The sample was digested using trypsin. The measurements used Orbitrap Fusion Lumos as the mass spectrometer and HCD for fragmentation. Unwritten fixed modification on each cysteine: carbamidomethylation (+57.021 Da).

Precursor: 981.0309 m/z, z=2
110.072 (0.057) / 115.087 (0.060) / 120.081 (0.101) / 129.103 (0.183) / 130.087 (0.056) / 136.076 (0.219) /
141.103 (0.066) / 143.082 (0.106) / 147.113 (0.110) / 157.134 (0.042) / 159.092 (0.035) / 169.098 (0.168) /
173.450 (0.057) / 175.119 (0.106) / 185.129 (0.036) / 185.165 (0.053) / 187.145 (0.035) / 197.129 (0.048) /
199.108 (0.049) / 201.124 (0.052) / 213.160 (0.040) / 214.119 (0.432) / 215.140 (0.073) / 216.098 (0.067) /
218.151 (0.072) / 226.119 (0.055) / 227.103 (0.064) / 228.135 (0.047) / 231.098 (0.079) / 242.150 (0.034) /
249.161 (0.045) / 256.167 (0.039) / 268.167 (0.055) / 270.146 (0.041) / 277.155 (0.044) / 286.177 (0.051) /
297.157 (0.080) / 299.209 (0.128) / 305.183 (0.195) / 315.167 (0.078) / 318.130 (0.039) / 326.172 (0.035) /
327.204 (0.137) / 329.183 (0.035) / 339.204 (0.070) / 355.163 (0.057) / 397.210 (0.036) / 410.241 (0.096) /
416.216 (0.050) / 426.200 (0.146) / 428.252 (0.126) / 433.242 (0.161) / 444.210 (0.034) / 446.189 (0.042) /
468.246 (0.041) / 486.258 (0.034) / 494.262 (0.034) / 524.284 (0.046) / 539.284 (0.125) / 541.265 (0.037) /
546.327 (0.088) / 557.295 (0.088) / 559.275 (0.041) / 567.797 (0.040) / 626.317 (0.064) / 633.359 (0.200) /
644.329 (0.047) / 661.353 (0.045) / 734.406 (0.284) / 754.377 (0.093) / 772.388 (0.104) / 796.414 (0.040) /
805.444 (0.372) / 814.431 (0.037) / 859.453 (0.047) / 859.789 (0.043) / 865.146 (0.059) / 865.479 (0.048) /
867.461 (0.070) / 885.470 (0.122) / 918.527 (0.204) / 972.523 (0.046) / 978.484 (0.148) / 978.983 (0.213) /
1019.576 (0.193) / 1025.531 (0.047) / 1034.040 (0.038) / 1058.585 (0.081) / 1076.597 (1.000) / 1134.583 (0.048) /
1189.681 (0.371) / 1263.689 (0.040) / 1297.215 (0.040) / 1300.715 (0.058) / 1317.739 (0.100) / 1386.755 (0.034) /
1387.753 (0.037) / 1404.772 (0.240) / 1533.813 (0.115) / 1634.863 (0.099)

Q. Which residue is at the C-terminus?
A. The residue is lysine (K).

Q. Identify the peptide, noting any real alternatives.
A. AAALTESQLGTLATSLQSAK
Estimated confidence: 99%
Runners-up: none

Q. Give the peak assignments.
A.
a(2) 115.087
y(1)-H2O 129.103
y(1)-NH3 130.087
b(2) 143.082
y(1) 147.113
internal AL-CO 157.134
internal AL 185.129
internal LT-CO 187.145
internal LT-H2O 197.129
y(2)-NH3 201.124
b(3) 214.119
internal LT 215.140
internal SQ 216.098
y(2) 218.151
internal TE 231.098
internal QL 242.150
internal AAL 256.167
internal ALT-H2O 268.167
internal ALT 286.177
a(4) 299.209
y(3) 305.183
internal TES 318.130
b(4) 327.204
internal SQL 329.183
b(5)-H2O 410.241
y(4)-NH3 416.216
b(5) 428.252
y(4) 433.242
internal TESQ 446.189
b(6)-H2O 539.284
y(5) 546.327
b(6) 557.295
b(7)-H2O 626.317
y(6) 633.359
b(7) 644.329
y(7) 734.406
b(8)-H2O 754.377
b(8) 772.388
y(8) 805.444
y(17)-H2O++ 865.479
b(9)-H2O 867.461
b(9) 885.470
y(9) 918.527
precursor-NH3++ 972.523
y(10) 1019.576
b(11)-H2O 1025.531
y(11)-H2O 1058.585
y(11) 1076.597
y(12) 1189.681
y(13)-NH3 1300.715
y(13) 1317.739
y(14)-H2O 1386.755
y(14)-NH3 1387.753
y(14) 1404.772
y(15) 1533.813
y(16) 1634.863

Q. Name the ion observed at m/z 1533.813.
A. The signal at m/z 1533.813 corresponds to y(15), namely the last 15 residues (ESQLGTLATSLQSAK), charge 1+.

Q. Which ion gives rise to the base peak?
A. m/z 1076.597: y(11), the last 11 residues (GTLATSLQSAK), charge 1+.

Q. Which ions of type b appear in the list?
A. b2, b3, b4, b5, b6, b7, b8 and b9.

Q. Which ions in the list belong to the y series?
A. y1, y2, y3, y4, y5, y6, y7, y8, y9, y10, y11, y12, y13, y14, y15 and y16.